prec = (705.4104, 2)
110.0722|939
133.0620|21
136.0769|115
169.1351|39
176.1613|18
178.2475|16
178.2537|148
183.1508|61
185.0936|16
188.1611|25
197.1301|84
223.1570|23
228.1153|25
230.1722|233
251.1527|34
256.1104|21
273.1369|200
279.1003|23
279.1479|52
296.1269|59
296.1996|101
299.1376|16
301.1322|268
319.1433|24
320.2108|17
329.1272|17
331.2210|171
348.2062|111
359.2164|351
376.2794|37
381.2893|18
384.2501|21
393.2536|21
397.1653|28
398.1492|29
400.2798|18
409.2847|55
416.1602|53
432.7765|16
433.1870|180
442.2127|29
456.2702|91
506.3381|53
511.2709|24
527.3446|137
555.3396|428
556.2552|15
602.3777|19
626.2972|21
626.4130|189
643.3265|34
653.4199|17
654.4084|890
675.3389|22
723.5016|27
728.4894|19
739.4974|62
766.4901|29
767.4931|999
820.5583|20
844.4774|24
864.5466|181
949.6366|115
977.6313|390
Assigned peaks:
ion	m/z
y1	133.06
y2	296.13
y3	433.19
y5	643.33
b1	359.22
b2	456.27
b3	555.34
b4	654.41
b5	767.49
b6	864.55
b7	977.63
y2-NH3	279.10
y3-NH3	416.16
y5-NH3	626.30
a1	331.22
a3	527.34
a4	626.41
a5	739.50
a7	949.64
internal-PV-CO	169.14
internal-PV	197.13
internal-IH-CO	223.16
internal-IH	251.15
internal-HY-CO	273.14
internal-PVV	296.20
internal-HY	301.13
internal-PIH	348.21
internal-PVVL	409.28
internal-PVVLP	506.34
internal-PIHY	511.27
imm H	110.07
imm Y	136.08
cleaved tag	230.17
ID: (tmt)-EPVVLPIHYN [secure, 99%]
Modifications: a TMT 6/10/11-plex tag on the N-terminus
Explained intensity: 89%
Bond coverage: 9 of 9
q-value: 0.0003
From protein: CRISPR-associated endoribonuclease (Dhaf_3942, B8FSG8)
Position in protein: 12-21
Measured neutral mass: 1408.806 Da
Specificity: one end was not made by the enzyme

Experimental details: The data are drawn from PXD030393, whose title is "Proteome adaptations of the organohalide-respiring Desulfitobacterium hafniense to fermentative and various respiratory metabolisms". The biological source of the sample is Desulfitobacterium hafniense DCB-2. Sample details: strain: DCB-2; material: cells; extract: OFF-Gel peptide fraction; fraction: 05. Protease for the digest: trypsin. Instrument and fragmentation method: Orbitrap Fusion Lumos, HCD.